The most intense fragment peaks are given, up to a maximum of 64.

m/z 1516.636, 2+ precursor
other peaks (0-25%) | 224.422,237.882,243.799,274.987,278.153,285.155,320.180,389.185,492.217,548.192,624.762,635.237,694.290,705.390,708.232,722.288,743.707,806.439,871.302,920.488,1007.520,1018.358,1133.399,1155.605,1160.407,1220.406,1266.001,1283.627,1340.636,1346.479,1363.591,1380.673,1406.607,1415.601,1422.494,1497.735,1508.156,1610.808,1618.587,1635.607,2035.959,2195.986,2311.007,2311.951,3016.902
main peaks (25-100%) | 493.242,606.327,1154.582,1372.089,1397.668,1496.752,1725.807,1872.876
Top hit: MASPDGYDC[+57.0215]YFDNVGGEFSNTVISQMK - confident
Calculated mass: 3031.2674 Da | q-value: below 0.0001 | Neutral mass: 3031.257 Da | Order not shown by the fragments: M1-A2, P4-Y7, S24-Q25, M26-K27
Ions assigned:
  1397.668 y13+
  493.242 y4+
  606.327 y5+
  1872.876 y17+
  1725.807 y16+
  1154.582 y10+
  1372.089 y24++
  1496.752 y14+
  1610.808 y15+
  1340.636 y12+
  1007.520 y9+
  2311.007 y20+
  2195.986 y19+
  2035.959 y18+
  705.390 y6+
  1635.607 b14+
  920.488 y8+
  806.439 y7+
  278.153 y2+
  1363.591 y24-NH3++
  1415.601 y25++
  1422.494 b12+
  1283.627 y11+
  389.185 y3-NH3+
  1508.156 parent-NH3++
  1380.673 y13-NH3+
  722.288 b7+
  1160.407 b10+
  1618.587 b14-NH3+
  1406.607 y25-H2O++
  708.232 internal-PDGYDC[+57.0215]
  694.290 a7+

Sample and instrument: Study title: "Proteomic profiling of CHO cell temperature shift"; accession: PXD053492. Organism: Cricetulus griseus. Sample conditions: strain: CHO-K1 (monoclonal antibody producing); material: cells; medium: SFM-II; treatment: temperature shift to 31 °C. Cleaved with trypsin. The mass spectrometer used was Orbitrap Eclipse, with HCD as the fragmentation method.